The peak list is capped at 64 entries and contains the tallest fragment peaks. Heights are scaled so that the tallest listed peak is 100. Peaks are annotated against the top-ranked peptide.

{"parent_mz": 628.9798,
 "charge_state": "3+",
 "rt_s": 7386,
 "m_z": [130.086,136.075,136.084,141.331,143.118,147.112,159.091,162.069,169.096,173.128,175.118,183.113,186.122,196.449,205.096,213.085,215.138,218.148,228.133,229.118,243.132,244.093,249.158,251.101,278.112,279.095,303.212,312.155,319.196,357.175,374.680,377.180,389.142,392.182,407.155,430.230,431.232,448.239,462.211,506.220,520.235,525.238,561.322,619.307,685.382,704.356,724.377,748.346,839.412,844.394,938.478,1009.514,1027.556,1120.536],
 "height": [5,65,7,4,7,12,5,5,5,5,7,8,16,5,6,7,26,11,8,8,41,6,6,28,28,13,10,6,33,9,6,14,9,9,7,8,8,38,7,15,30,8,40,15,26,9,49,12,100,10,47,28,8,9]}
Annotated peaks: 147.112 y1+ +K, 218.148 y2+ +A, 319.196 y3+ +T, 448.239 y4+ +E, 561.322 y5+ +I, 724.377 y6+ +Y, 839.412 y7+ +D, 938.478 y8+ +V, 1009.514 y9+ +A, 243.132 b2+ +IE, 520.235 b4+ +YN, 619.307 b5+ +V, 748.346 b6+ +E, 130.086 y1-NH3+, 430.230 y4-H2O+, 1120.536 y10-NH3+, 215.138 a2+, 229.118 int. VE, 251.101 int. DY-CO, 278.112 int. YN, 279.095 int. DY, 357.175 int. VEQ, 377.180 int. YNV, 389.142 int. EYN-H2O, 392.182 int. DYI, 407.155 int. EYN, 506.220 int. EYNV, 136.075 Y immonium
Match: IEYNVEQAVDYIETAK [confident]
Chemical formula: C84H129N19O30
Calculated monoisotopic mass: 1883.9153 Da
Intensity explained: 78%
Protein: STX1A (MEDL_1266, A0A8S3PPB4)
Location: 235-250
Taxon: Mytilus edulis
Precursor neutral mass: 1883.918 Da
Order taken from the database: I1-E2, Y3-N4

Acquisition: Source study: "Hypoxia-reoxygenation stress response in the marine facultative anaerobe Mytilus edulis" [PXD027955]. Taxonomy: Mytilus edulis. Conditions of this sample: material: digestive gland mitochondria; extract: phosphoprotein enrichment; treatment: normoxic control. Protease used: trypsin. These spectra were measured on Q Exactive.